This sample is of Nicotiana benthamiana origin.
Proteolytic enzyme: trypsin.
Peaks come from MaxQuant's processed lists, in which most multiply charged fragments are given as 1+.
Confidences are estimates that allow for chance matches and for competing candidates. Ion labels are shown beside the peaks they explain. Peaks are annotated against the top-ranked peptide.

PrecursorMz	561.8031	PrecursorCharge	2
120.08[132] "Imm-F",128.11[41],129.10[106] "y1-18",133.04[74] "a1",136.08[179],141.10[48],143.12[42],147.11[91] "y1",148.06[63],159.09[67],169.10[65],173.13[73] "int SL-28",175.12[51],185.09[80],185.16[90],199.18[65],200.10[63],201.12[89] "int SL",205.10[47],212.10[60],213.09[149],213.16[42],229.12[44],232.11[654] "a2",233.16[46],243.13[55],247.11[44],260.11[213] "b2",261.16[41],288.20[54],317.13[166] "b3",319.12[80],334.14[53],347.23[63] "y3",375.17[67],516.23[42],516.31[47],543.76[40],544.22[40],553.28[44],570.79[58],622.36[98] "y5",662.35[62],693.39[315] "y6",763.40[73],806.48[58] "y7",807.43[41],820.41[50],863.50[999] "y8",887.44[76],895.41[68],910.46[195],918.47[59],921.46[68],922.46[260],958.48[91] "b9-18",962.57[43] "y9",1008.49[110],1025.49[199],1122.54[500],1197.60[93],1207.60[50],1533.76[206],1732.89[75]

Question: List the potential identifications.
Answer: C(+57.02)VGIAFQSLK [very high]

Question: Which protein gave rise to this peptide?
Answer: Protease Do-like 9 (LOC104240973, A0A1U7XTB3, Nicotiana sylvestris), residues 275 to 284; the same sequence is also encoded elsewhere (other genes: 6).

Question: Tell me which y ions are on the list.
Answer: y1, y3, y5, y6, y7, y8 and y9.

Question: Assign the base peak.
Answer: The m/z 863.50 peak is y8, meaning the last 8 residues (GIAFQSLK), charge 1+.

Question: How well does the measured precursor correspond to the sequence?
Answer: Theoretical m/z 561.8024; mass error +1.2 ppm.